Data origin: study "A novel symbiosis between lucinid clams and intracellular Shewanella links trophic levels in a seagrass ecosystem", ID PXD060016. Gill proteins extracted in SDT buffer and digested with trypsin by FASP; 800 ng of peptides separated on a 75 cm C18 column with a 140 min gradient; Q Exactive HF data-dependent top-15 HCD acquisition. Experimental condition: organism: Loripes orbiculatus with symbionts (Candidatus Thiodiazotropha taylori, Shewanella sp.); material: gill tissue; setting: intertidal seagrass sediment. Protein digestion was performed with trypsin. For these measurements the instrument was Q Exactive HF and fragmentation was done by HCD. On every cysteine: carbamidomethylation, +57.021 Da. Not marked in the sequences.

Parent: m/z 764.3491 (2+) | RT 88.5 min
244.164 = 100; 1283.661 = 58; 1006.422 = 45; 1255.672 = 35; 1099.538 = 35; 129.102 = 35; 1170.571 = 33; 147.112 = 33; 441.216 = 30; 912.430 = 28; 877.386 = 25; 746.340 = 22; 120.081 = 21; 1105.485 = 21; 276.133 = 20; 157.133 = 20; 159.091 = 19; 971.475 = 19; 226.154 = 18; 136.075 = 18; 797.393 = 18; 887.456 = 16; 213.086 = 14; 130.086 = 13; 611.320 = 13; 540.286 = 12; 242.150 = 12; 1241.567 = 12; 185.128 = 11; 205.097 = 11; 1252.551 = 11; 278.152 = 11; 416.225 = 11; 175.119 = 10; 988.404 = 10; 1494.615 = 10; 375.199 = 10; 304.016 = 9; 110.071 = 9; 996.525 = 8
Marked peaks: 1006.42 (y9+) | 877.39 (y8+) | 746.34 (y7+) | 120.08 (Imm-F) | 1105.49 (y10+) | 276.13 (b3+) | 205.10 (b2+) | 1252.55 (y11+) | 175.12 (y1+) | 988.40 (y9-H2O+) | 375.20 (y3+)
Candidate: GFAFVEMGQADAER
Probability correct: 0.99
Modified residues: none
Monoisotopic mass: 1526.6824 Da
Precursor error: +0.8 ppm
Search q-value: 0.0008
Source protein: RNA-binding protein (JAZ07_10870, A0A9E4KDN9)
Location: 44-57